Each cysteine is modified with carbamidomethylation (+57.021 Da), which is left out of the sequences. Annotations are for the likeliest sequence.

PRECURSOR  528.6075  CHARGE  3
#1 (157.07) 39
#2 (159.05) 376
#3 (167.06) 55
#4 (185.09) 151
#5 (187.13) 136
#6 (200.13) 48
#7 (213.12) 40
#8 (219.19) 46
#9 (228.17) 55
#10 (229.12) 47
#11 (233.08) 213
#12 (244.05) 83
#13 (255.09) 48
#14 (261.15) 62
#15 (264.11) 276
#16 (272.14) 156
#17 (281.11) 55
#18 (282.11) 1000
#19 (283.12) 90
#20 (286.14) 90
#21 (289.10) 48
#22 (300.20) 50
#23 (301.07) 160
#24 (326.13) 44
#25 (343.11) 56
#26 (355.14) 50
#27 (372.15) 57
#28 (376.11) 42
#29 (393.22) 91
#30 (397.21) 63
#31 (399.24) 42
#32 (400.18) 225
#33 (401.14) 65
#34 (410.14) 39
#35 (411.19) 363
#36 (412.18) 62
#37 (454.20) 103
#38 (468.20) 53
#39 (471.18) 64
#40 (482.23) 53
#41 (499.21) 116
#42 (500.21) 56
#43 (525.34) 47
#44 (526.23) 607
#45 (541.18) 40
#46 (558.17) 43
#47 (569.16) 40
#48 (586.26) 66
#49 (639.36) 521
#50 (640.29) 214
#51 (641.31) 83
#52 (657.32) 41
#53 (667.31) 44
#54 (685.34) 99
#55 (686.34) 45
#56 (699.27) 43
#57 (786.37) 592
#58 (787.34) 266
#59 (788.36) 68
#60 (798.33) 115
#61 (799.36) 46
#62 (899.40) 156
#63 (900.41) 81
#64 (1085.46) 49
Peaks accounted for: 157.07 [b2], 159.05 [immonium W], 167.06 [y1-18], 185.09 [y1], 244.05 [a3], 264.11 [y2-18], 272.14 [b3], 282.11 [y2], 343.11 [b6^2], 372.15 [a4], 393.22 [y3-18], 400.18 [b4], 401.14 [b4 M+1], 411.19 [y3], 412.18 [y3 M+1], 482.23 [b5-17], 499.21 [b5], 526.23 [y4], 639.36 [y5], 640.29 [y5 M+1], 667.31 [b6-18], 685.34 [b6], 686.34 [b6 M+1], 786.37 [y6], 787.34 [y6 M+1], 798.33 [b7], 799.36 [b7 M+1], 899.40 [y7], 900.41 [y7 M+1], 1085.46 [y8]
Best candidate: VGDQVWLFIDEPR(+10)
Reliability: 0.99
Mods: a heavy SILAC label on R13
Calculated monoisotopic mass: 1582.8019 Da
Precursor error: -0.8 ppm
Intensity explained: 73%
Source protein: Alanine--tRNA ligase, cytoplasmic (AARS1, P49588)
Protein positions: 585-597
Taxon: Homo sapiens
Observed mass: 1582.801 Da

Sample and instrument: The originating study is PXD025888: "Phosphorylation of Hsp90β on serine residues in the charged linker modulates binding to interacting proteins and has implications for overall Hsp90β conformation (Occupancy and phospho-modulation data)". Organism(s): Homo sapiens. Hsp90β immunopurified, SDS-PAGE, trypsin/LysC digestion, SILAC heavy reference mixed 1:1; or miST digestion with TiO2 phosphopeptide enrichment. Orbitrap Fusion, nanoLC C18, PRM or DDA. Spectra were acquired on Orbitrap Fusion. Fragment masses are of low resolution, good to about 0.5 m/z.